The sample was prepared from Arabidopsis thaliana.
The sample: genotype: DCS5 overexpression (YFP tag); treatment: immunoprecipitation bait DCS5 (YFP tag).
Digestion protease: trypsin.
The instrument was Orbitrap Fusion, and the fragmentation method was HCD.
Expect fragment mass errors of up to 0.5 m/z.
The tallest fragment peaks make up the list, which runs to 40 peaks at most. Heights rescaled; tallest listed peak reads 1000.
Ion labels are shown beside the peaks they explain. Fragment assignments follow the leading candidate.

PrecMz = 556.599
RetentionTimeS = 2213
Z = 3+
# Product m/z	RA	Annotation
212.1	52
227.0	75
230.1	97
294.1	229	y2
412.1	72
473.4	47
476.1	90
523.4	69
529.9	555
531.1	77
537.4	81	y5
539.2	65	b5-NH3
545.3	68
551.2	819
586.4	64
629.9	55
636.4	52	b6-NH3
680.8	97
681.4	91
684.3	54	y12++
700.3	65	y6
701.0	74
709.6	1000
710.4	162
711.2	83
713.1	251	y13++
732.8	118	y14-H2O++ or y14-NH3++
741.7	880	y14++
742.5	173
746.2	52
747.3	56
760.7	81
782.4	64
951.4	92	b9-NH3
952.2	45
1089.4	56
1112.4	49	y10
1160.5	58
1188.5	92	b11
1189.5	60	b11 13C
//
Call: WGGVRPGEEYGSVM(+15.99)K
Estimated confidence: 0.99
Elemental formula: C73H110N20O23S
Intensity explained: 33%
Bonds covered: 8 of 14
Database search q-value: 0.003
Measured neutral mass: 1666.775 Da